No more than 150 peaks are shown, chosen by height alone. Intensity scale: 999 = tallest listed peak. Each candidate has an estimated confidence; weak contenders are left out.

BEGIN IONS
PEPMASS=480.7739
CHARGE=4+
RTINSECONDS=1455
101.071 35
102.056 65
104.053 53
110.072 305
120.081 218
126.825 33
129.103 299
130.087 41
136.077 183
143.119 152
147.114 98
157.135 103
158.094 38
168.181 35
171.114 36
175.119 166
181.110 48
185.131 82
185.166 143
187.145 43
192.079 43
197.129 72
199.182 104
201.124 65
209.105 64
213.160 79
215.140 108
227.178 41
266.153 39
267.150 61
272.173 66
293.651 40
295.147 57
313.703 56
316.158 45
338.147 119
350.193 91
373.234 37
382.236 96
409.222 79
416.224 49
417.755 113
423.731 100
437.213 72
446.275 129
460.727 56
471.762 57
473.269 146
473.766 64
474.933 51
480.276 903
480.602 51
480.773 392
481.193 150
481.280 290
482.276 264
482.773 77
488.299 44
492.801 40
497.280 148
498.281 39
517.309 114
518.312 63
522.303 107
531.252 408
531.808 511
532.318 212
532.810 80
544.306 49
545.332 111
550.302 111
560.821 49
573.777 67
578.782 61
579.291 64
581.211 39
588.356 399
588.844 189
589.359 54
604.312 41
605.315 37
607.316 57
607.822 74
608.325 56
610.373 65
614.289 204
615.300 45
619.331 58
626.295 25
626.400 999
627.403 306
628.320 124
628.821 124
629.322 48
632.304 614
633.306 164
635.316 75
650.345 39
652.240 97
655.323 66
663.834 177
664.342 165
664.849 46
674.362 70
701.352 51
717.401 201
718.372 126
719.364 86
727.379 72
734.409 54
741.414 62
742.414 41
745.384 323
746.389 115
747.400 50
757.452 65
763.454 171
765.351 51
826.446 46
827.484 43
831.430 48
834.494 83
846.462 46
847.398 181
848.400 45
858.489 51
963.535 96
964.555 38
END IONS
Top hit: RTSADTILVEAHPLVAAR, probability 99%
Chemical formula: C83H142N26O26 | Theoretical neutral mass: 1919.0589 Da | Mass error: +4.0 ppm | Intensity explained: 46% | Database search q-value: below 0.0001 | Order not shown by the fragments: R1-A4, P13-A17
Explained peaks: y6+ = 626.400 | b6+ = 632.304 | y10++ = 531.808 | b5+ = 531.252 | y11++ = 588.356 | precursor++++ = 480.773 | b7+ = 745.384 | y6+ iso1 = 627.403 | immonium H = 110.072 | b6-H2O+ = 614.289 | y7+ = 763.454 | y1+ = 175.119 | b6+ iso1 = 633.306 | internal VA-CO = 143.119 | y9-H2O++ = 473.269 | internal LV-CO = 185.166 | internal EAH = 338.147 | b7+ iso1 = 746.389 | y8++ = 417.755 | internal TI = 215.140 | internal IL-CO = 199.182 | y7++ = 382.236 | y9+ = 963.535 | y8+ = 834.494 | internal LV = 213.160 | internal TI-H2O = 197.129 | b7-H2O+ = 727.379 | internal VEAH = 437.213 | immonium E = 102.056 | internal AH = 209.105 | y9-H2O++ iso1 = 473.766 | y6++ = 313.703 | b4+ = 416.224 | internal AH-CO = 181.110 | internal TI-CO = 187.145 | internal IL = 227.178 | y1-NH3+ = 158.094 | internal VA = 171.114

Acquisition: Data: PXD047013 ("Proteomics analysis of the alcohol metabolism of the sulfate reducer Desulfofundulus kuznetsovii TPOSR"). The origin of the sample is Desulfofundulus sp. TPOSR. Conditions of this sample: strain: TPOSR (DSM 110707); genome: GCF_011393055.1; material: cells; treatment: lactate (20 mM) as electron donor; time: mid-exponential phase. enzyme=trypsin. Instrument: Orbitrap Exploris 480, HCD.